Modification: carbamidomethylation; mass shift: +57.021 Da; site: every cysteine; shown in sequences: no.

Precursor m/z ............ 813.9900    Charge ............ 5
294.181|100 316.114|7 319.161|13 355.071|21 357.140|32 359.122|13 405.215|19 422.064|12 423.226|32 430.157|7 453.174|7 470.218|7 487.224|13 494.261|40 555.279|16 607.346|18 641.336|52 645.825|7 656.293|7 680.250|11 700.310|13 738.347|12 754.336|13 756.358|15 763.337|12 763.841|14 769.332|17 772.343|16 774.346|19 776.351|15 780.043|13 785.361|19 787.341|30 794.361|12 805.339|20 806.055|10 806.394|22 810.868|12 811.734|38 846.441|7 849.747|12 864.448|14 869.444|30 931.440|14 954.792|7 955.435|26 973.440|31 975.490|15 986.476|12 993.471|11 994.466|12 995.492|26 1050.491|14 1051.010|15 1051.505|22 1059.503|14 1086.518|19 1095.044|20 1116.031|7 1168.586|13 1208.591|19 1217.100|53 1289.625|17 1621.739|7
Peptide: VSNGAGTMSVSLVADEN(deam)PFAQGALKSEDCFILDHGKDGK
Confidence: 0.75
Lower-ranked matches: VSNGAGTMSVSLVADENPFAQGALKSEDCFILDHGKDGK as its M+1 isotope (prob. 0.15)
Deamidation and a 13C precursor both add about 1 Da.
Protein match: Gelsolin (GSN, P06396) | Organism: Homo sapiens
What each peak is (best match):
294.181|100[?] 316.114|7[int. ADE] 319.161|13[y3] 355.071|21[?] 357.140|32[?] 359.122|13[?] 405.215|19[?] 422.064|12[?] 423.226|32[?] 430.157|7[?] 453.174|7[?] 470.218|7[?] 487.224|13[?] 494.261|40[?] 555.279|16[?] 607.346|18[?] 641.336|52[y6] 645.825|7[?] 656.293|7[?] 680.250|11[?] 700.310|13[b8-H2O] 738.347|12[y7-H2O] 754.336|13[?] 756.358|15[y7] 763.337|12[?] 763.841|14[?] 769.332|17[?] 772.343|16[?] 774.346|19[?] 776.351|15[?] 780.043|13[?] 785.361|19[?] 787.341|30[b9-H2O] 794.361|12[?] 805.339|20[b9] 806.055|10[?] 806.394|22[?] 810.868|12[y14 2+] 811.734|38[y22 3+] 846.441|7[?] 849.747|12[?] 864.448|14[?] 869.444|30[y8] 931.440|14[y25 3+] 954.792|7[?] 955.435|26[?] 973.440|31[b11-H2O] 975.490|15[?] 986.476|12[y18-H2O 2+] 993.471|11[?] 994.466|12[?] 995.492|26[y18 2+] 1050.491|14[?] 1051.010|15[y19-NH3 2+] 1051.505|22[y19-NH3 2+ iso1] 1059.503|14[y19 2+] 1086.518|19[b12-H2O] 1095.044|20[y20 2+] 1116.031|7[?] 1168.586|13[y21 2+] 1208.591|19[y22-NH3 2+] 1217.100|53[y22 2+] 1289.625|17[y11] 1621.739|7[?]

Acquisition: Sample: Homo sapiens. The sample: material: lung tissue; clinical group: lung squamous cell carcinoma tumor; method: label-free LC-MS/MS, Q Exactive, basic reversed-phase fractionation; fraction: bRPLC fraction 02. enzyme=trypsin. The spectra were recorded with HCD fragmentation.